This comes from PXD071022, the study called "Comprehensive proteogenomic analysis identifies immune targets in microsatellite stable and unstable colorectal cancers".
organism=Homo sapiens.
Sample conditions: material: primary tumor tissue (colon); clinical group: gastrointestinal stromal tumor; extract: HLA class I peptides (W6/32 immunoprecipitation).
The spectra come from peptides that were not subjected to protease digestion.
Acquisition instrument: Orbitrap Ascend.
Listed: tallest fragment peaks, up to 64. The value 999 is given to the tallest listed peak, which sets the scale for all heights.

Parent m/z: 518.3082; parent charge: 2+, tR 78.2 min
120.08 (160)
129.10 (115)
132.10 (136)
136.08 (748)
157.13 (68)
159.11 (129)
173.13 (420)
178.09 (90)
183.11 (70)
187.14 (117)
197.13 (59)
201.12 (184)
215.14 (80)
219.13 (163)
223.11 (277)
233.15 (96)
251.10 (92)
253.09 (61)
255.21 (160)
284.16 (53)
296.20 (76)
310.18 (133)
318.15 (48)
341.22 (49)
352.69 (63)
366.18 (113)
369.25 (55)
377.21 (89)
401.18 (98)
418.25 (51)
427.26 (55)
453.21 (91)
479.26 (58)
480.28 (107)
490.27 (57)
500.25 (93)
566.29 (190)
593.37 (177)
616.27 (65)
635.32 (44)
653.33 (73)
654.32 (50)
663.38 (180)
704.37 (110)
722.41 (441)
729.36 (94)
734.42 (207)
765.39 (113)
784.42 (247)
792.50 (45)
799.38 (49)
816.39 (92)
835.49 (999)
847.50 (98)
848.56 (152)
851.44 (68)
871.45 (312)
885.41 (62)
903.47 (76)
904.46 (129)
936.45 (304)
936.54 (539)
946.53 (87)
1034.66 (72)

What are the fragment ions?
- 129.10: y1-H2O
- 136.08: Y immonium
- 173.13: a2
- 183.11: b2-H2O
- 187.14: int TL-CO
- 197.13: int TL-H2O
- 201.12: b2
- 215.14: int TL
- 296.20: b3-H2O
- 310.18: y2
- 418.25: y7^2+
- 427.26: int LELA
- 480.28: y4
- 593.37: y5
- 722.41: y6
- 835.49: y7
- 936.54: y8

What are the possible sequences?
VTLELAVYK
Match confidence: 0.99
Another precursor seems to contribute: YSLDHISSL, charge 2, m/z 517.76; its peaks: y1 132.10, y2 219.13, b2 251.10, b5 616.27, b6 729.36, y7 784.42, b7 816.39, y8 871.45